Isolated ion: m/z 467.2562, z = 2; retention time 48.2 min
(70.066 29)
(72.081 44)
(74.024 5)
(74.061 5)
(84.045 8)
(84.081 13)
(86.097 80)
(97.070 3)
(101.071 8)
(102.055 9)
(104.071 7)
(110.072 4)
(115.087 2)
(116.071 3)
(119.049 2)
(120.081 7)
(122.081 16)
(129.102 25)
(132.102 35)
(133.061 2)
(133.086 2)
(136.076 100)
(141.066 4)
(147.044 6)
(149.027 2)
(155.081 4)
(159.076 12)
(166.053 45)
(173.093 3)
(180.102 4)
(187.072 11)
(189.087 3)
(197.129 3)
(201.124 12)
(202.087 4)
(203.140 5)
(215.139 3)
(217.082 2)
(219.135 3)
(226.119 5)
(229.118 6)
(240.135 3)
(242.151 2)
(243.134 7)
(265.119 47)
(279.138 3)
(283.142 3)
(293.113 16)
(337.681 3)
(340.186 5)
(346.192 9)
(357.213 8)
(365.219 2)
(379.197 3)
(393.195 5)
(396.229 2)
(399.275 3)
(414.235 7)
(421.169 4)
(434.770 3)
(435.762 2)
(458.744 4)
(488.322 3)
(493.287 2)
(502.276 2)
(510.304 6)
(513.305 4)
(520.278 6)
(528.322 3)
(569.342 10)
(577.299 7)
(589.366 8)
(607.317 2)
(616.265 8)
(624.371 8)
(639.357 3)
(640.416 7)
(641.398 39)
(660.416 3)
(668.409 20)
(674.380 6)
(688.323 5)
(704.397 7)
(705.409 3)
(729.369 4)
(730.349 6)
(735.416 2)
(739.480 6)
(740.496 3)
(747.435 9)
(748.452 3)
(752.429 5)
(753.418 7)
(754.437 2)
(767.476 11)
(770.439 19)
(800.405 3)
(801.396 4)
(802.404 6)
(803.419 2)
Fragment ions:
132.102 y1
357.213 y3
414.235 y4
513.305 y5
641.398 y6
770.439 y7
293.113 b2
520.278 b4
577.299 b5
337.681 b6 2+
802.404 b7
242.151 y2-H2O
243.134 y2-NH3
340.186 y3-NH3
624.371 y6-NH3
752.429 y7-H2O
753.418 y7-NH3
393.195 b7-NH3 2+
265.119 a2
458.744 precursor-NH3 2+
155.081 internal GP
226.119 internal PQ
283.142 internal GPQ
70.066 immonium P
72.081 immonium V
84.045 immonium E-H2O
84.081 immonium K-NH3
86.097 immonium L/I
101.071 immonium Q
102.055 immonium E
136.076 immonium Y
Candidate peptides:
  YEKVGPQL (0.99)
PTMs: none | Formula: C43H68N10O13 | Monoisotopic mass: 932.4967 Da | Mass error: +1.2 ppm | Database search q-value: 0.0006 | From protein: ATPase MORC2 (MORC2, Q9Y6X9) | Location: 394-401 | Taxon: Homo sapiens | Order not fixed by the main ion series: none

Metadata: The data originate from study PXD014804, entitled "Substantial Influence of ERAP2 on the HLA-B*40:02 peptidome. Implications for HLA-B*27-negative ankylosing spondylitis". The sample was prepared from Homo sapiens. The sample: strain: HMy2.C1R transfected with HLA-B*40:02; material: B lymphoblastoid cells; extract: HLA class I-bound peptides (W6/32 immunoaffinity, acid elution). These peptides were analyzed without prior protease digestion. Which instrument and fragmentation? Q Exactive and HCD.